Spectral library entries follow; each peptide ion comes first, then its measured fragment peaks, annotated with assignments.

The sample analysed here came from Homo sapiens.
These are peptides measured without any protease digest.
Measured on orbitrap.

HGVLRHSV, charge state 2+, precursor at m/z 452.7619
70.065, 9
72.082, 9 (immonium V)
84.045, 3
84.082, 33
86.097, 9 (immonium L/I)
87.079, 1
102.055, 1
110.072, 100 (immonium H)
112.087, 1 (immonium R-NH3)
115.087, 1
118.087, 1 (y1)
120.081, 4
129.102, 27
134.060, 1
136.076, 9
138.066, 4
146.760, 1
147.114, 2
154.051, 1
167.093, 4 (a2)
182.081, 4
187.144, 2
195.088, 21 (b2)
201.122, 2
205.119, 1 (y2)
220.119, 2
276.146, 3 (b3-H2O)
294.157, 5 (b3)
324.170, 1 (y3-H2O)
342.178, 5 (y3)
350.708, 1 (b6 2+)
394.227, 2 (b7 2+)
395.265, 2
403.225, 16
407.247, 1 (b4)
426.281, 2 (int(GVLR))
435.244, 1
443.757, 5 (prec-H2O 2+)
444.250, 6 (prec-NH3 2+)
458.368, 1
460.249, 1
498.278, 3 (y4)
563.344, 2 (b5)
594.336, 1 (y5-NH3)
611.363, 10 (y5)
640.689, 1
668.386, 5
710.435, 13 (y6)
749.442, 3 (y7-H2O)
767.450, 61 (y7)
P(correct): 0.99

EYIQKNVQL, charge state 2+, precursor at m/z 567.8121
84.045, 25 (immonium E-H2O)
84.081, 12 (immonium K-NH3)
86.097, 100 (immonium L/I)
101.071, 28 (immonium Q)
102.055, 7 (a1)
110.072, 10
120.081, 14
129.102, 17
132.102, 15 (y1)
136.076, 45 (immonium Y)
143.118, 3
165.055, 5
166.086, 4
173.128, 5
182.081, 11
186.123, 4 (int(NV-CO))
197.128, 10
201.124, 4
214.119, 5 (int(NV))
228.135, 4 (int(VQ))
233.130, 5
239.150, 5
240.134, 6
242.149, 31 (y2-H2O)
243.132, 18 (y2-NH3)
247.107, 24
249.159, 5
257.160, 4 (int(QK))
260.161, 8 (y2)
265.118, 63 (a2)
275.102, 9 (b2-H2O)
293.113, 22 (b2)
342.213, 7 (int(KNV))
360.191, 5
371.200, 4
388.183, 13 (b3-H2O)
406.718, 3
425.250, 6
451.264, 6
452.261, 4
453.245, 11
470.271, 13 (int(QKNV))
484.288, 5 (int(IQKN))
516.244, 4 (b4-H2O)
524.100, 4
581.304, 6
583.354, 7
584.345, 8 (y5-NH3)
598.328, 6
601.364, 14 (y5)
644.336, 3 (b5-H2O)
695.370, 5
711.411, 7
712.400, 15 (y6-NH3)
729.424, 9 (y6)
740.375, 3
758.385, 18 (b6-H2O)
759.379, 5 (b6-NH3)
776.397, 4 (b6)
842.505, 7 (y7)
857.438, 8 (b7-H2O)
858.454, 6
875.453, 4 (b7)
1133.622, 25
P(correct): 0.99

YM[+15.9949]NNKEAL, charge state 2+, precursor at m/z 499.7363
70.066, 18
72.082, 13
74.061, 6
84.045, 8 (immonium E-H2O)
84.082, 49 (immonium K-NH3)
86.097, 46 (immonium L/I)
87.056, 7 (immonium N)
88.040, 8
101.072, 5
102.055, 8 (immonium E)
110.072, 17
112.087, 4
119.050, 3
120.081, 9
129.066, 3
129.103, 44
132.102, 31 (y1)
136.076, 100 (immonium Y)
143.082, 5
147.044, 4
157.109, 5
165.055, 8
171.077, 5
182.082, 13
188.104, 9
195.114, 2
203.139, 14 (y2)
216.098, 7
218.426, 4
219.114, 8
228.136, 5
229.094, 6
230.082, 42
242.151, 8
243.136, 5
247.108, 7 (b2-CH4SO)
249.162, 5
311.106, 10 (b2)
340.163, 4
460.279, 4 (y4)
467.729, 2
468.227, 5
469.206, 3
486.234, 10 (int(NNKE))
512.333, 4
539.191, 4 (b4)
557.272, 8
580.309, 8
587.313, 3
640.424, 6
667.350, 10
668.341, 4
688.365, 9 (y6)
704.309, 4
711.495, 5
714.312, 3
723.467, 3
739.497, 9
782.373, 8
796.330, 3 (b6)
835.395, 3 (y7)
850.527, 3
867.368, 3 (b7)
998.646, 24
P(correct): 0.99

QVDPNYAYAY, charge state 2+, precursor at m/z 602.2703
84.044, 3 (immonium Q-NH3)
84.081, 3
86.097, 17
87.056, 2 (immonium N)
91.055, 3
101.071, 3 (a1)
102.055, 2
110.072, 3
120.081, 8
129.066, 1
129.102, 4
136.076, 100 (immonium Y)
147.044, 2
165.055, 13
182.081, 40 (y1)
183.113, 2
187.144, 5
207.113, 11
211.107, 1 (b2-NH3)
212.103, 10 (int(PN))
215.139, 2
235.107, 8 (y2-H2O)
237.091, 5
239.107, 2
249.160, 5
253.118, 18 (y2)
292.131, 1
325.152, 2 (b3-H2O)
343.161, 3 (b3)
375.166, 10 (int(PNY))
394.683, 2
401.184, 2
429.178, 3
446.204, 7 (int(PNYA))
454.188, 1
455.193, 3
462.196, 1
490.194, 2 (int(DPNY))
521.259, 7
524.638, 1
536.245, 3 (b5-H2O)
537.232, 3 (b5-NH3)
539.643, 1
554.256, 14 (b5)
561.230, 4
574.256, 3
581.269, 2
599.289, 6
606.287, 6
609.265, 2 (int(PNYAY))
630.332, 1
653.253, 3
673.324, 1
689.299, 3
699.310, 4 (b6-H2O)
700.296, 10 (b6-NH3)
717.319, 20 (b6)
770.343, 3 (b7-H2O)
771.339, 6
788.357, 29 (b7)
872.187, 2
926.422, 4
951.414, 4 (b8)
988.439, 4
P(correct): 0.99

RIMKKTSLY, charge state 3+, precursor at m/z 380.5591
84.079, 22
86.097, 38 (immonium L/I)
91.055, 3
104.054, 8 (immonium M)
105.067, 1
110.072, 2
112.087, 4 (immonium R-NH3)
113.072, 1
119.049, 5
120.081, 3
120.726, 1
123.045, 7
129.103, 29
136.076, 100 (immonium Y)
145.796, 1
147.044, 7
152.144, 1
153.102, 2
155.118, 3
157.109, 3
161.092, 1 (int(TS-CO))
165.055, 85
173.129, 13
182.082, 94 (y1)
183.149, 1
189.087, 5 (int(TS))
194.130, 1
197.165, 2
218.164, 5
218.190, 2
222.161, 1
225.171, 1
242.198, 5 (a2)
270.193, 13 (b2)
270.223, 1
304.867, 1
310.869, 5
320.206, 2 (b5-H2O 2+)
329.215, 3 (b5 2+)
361.726, 2
373.237, 7 (a3)
401.234, 11 (b3)
414.252, 2 (b7-H2O 2+)
418.261, 8
423.254, 2 (b7 2+)
456.798, 2
457.788, 2
465.799, 10
470.785, 2 (b8-H2O 2+)
479.796, 10 (b8 2+)
512.300, 3 (b4-NH3)
529.331, 14 (b4)
546.355, 6
558.362, 2
607.719, 4
611.343, 2 (y5)
657.427, 11 (b5)
758.471, 2 (b6)
1139.658, 36 (prec)
P(correct): 0.99